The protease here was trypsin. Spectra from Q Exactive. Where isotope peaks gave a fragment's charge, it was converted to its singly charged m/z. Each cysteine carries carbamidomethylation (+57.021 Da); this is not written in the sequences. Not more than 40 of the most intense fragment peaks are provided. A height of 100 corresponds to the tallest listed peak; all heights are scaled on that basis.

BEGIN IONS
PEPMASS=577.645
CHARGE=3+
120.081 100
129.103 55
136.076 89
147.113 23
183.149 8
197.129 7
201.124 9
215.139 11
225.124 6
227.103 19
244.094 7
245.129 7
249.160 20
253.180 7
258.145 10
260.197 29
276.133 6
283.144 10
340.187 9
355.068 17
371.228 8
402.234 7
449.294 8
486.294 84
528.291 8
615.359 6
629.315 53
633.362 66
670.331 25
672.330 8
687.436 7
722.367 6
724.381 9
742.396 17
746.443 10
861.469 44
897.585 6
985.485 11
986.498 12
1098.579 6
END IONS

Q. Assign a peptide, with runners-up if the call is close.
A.
1. KELEELQDLFPEIK [0.99]

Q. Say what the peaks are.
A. 147.113: y1 | 260.197: y2 | 486.294: y4 | 633.362: y5 | 746.443: y6 | 861.469: y7 | 258.145: b2 | 371.228: b3 | 629.315: b5 | 742.396: b6 | 985.485: b8 | 1098.579: b9 | 129.103: y1-H2O | 227.103: int PE | 244.094: int QD | 245.129: int FP | 340.187: int PEI | 120.081: immonium F

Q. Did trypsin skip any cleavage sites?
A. 1, C-terminal to K1.

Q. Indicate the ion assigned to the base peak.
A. The identity of the m/z 120.081 peak is immonium F: the immonium ion of phenylalanine.